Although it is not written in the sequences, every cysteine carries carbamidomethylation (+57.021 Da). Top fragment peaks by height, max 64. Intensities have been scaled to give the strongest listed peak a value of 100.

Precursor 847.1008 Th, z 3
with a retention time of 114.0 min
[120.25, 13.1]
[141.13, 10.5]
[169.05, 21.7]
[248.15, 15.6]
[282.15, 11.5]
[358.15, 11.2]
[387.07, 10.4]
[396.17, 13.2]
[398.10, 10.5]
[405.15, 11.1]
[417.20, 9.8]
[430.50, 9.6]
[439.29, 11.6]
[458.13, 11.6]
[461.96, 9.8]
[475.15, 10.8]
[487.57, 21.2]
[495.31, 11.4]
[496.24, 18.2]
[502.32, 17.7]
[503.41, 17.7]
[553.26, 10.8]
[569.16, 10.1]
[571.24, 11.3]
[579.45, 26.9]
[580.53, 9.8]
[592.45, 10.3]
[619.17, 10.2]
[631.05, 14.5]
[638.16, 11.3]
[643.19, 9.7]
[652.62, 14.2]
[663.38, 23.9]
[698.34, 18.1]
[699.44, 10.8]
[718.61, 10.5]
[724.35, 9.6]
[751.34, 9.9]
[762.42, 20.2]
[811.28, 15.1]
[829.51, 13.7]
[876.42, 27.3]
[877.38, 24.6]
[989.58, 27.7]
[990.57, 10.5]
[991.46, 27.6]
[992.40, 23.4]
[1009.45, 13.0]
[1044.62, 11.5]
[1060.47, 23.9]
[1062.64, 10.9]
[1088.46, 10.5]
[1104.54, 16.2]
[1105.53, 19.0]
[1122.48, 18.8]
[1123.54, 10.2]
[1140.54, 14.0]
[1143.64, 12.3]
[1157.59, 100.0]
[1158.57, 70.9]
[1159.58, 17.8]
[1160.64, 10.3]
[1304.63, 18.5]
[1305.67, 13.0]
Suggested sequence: LYQM(ox)QANGSLLFPAINVNDSVTK [99%]
Formula: C112H179N29O36S
Error: +0.7 ppm
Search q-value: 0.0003
Organism: Solanum lycopersicum
Order not fixed by the main ion series: L1-Q3, M4-A6, N7-S9, N18-V21, T22-K23
Fragment matches: y2 (248.15); b3 (405.15); y4-NH3 (417.20); y9^2 (495.31); y11^2 (579.45); y6 (663.38); b6 (751.34); y7 (762.42); y8 (876.42); y9 (989.58); y9 M+1 (990.57); b9-H2O (991.46); b9 (1009.45); b19-H2O^2 (1044.62); y10 (1060.47); b10-H2O (1104.54); b10-NH3 (1105.53); b10 (1122.48); b10 M+1 (1123.54); y11-NH3 (1140.54); y11 (1157.59); y11 M+1 (1158.57); y12 (1304.63); y12 M+1 (1305.67)

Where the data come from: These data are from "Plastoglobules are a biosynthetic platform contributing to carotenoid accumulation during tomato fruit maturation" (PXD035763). The material is from Solanum lycopersicum. Digest: trypsin. Acquisition instrument: Orbitrap Exploris 480. Expect fragment mass errors of up to 0.5 m/z.